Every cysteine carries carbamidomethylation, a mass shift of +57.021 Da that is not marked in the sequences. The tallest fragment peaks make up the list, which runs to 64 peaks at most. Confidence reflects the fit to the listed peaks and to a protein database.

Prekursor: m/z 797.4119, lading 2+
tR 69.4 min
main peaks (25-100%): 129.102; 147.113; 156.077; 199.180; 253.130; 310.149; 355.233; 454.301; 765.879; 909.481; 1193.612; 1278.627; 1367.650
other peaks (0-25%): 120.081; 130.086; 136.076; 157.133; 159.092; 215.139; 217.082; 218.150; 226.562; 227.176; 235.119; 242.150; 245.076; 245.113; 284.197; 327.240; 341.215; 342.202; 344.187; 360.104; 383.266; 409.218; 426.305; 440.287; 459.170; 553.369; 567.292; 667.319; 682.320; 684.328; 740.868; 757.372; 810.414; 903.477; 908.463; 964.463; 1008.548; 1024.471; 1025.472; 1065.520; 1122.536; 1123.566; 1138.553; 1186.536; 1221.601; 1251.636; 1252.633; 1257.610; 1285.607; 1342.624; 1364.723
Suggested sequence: ILDEN[Deamidated]VVKDYWAK - firm, 99%
PTMs: deamidation on N5
Formula: C74H112N16O23
Calculated mass: 1592.8086 Da
Error: +0.4 ppm
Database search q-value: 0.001
Protein's organism: Fervidobacterium pennivorans
Peak assignments: 147.113 [y(1)], 218.150 [y(2)], 567.292 [y(4)], 682.320 [y(5)], 810.414 [y(6)], 909.481 [y(7)], 1008.548 [y(8)], 1367.650 [y(11)], 684.328 [y(11)²⁺], 740.868 [y(12)²⁺], 227.176 [b(2)], 342.202 [b(3)], 129.102 [y(1)-H2O], 130.086 [y(1)-NH3], 199.180 [a(2)], 327.240 [internal-VVK], 360.104 [internal-DEN[Deamidated]], 459.170 [internal-DEN[Deamidated]V], 136.076 [Y immonium], 159.092 [W immonium]

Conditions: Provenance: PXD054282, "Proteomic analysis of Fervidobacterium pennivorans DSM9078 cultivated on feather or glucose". The biological material was derived from Fervidobacterium pennivorans DSM 9078. Sample details: strain: DSM 9078; genome: CP003260. Digested with trypsin. What were the spectra measured on? Orbitrap Exploris 480.